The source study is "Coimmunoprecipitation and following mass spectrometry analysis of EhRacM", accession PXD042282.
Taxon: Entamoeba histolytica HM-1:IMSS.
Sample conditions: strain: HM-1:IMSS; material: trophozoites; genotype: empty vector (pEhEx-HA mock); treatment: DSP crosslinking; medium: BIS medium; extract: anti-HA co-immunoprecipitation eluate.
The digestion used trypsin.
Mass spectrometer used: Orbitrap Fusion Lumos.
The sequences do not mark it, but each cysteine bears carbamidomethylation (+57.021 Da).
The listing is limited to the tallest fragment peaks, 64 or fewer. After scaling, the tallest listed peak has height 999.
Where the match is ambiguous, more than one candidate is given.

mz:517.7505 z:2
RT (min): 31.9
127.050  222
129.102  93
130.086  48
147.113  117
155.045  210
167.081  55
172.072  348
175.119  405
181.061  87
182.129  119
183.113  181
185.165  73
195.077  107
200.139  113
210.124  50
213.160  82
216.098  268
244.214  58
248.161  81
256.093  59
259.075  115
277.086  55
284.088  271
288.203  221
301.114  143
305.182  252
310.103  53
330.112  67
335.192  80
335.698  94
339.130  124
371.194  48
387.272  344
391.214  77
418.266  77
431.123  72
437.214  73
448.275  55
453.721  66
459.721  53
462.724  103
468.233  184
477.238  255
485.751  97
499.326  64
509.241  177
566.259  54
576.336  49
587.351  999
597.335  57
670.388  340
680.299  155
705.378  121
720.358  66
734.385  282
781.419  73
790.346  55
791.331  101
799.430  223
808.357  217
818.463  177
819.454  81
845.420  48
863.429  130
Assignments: y1 (175.119), y2 (288.203), y3 (387.272), y5 (587.351), y6 (734.385), y7 (863.429), b2 (172.072), b3 (301.114), y6-CH4SO (670.388), y7-CH4SO (799.430), y7-H2O (845.420), b2-NH3 (155.045), b3-NH3 (284.088), b4-NH3 (431.123), parent-CH4SO 2+ (485.751), parent-NH3 2+ (509.241)
Candidates:
- GNEM(+15.99)AEVLR (99%)
Matched intensity: 47%
Bond coverage: 6 of 8
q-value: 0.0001
From protein: H(+)-transporting two-sector ATPase (EHI_043010, A0A8U0WNY3)
Residues: 273-281
Taxon: Entamoeba histolytica
Precursor neutral mass: 1033.486 Da
Looks chimeric with: QVQNEFDR (2+), giving y3 (437.214), y4 (566.259), y5 (680.299), y6 (808.357)